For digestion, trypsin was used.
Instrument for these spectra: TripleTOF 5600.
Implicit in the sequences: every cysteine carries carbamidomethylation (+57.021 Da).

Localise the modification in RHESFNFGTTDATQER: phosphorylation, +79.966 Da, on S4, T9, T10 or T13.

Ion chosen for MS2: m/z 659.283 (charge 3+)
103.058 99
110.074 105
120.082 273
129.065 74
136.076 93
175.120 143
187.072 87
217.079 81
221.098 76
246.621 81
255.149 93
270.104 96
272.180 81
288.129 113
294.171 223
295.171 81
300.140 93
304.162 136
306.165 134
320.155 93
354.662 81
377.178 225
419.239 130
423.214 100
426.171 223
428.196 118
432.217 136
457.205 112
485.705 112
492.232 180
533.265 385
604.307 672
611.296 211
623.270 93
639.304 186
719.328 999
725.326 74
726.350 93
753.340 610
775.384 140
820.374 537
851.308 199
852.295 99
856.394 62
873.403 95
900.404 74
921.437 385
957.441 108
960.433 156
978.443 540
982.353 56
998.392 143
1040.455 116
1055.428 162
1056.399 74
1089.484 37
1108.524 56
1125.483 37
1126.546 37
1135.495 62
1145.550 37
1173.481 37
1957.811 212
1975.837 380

Modified at S4: RHES(ph)FNFGTTDATQER. For b(6)^2 at 426.171, y(8) at 921.437 and y(9) at 978.443, S4 gives a match and placement on T9 gives none. The fragment evidence, y(7) at 820.374, y(8) at 921.437 and y(9) at 978.443, agrees with S4 but not with T10. On the basis of y(5) at 604.307, y(6) at 719.328 and y(9) at 978.443, the site that fits is S4, not T13.

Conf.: secure
What each peak is:
imm(H) 110.074
imm(F) 120.082
y(1) 175.120
int(DA) 187.072
b(4)-H3PO4^2 246.621
b(2) 294.171
y(2) 304.162
b(5)-H3PO4^2 320.155
b(6)-H3PO4^2 377.178
b(3) 423.214
b(6)^2 426.171
y(3) 432.217
b(4)-H3PO4 492.232
y(4) 533.265
y(5) 604.307
b(5)-H3PO4 639.304
y(6) 719.328
b(6)-H3PO4 753.340
y(7) 820.374
b(6) 851.308
b(7)-H3PO4 900.404
y(8) 921.437
b(8)-H3PO4 957.441
y(9)-H2O 960.433
y(9) 978.443
b(7) 998.392
b(8) 1055.428
precursor 1975.837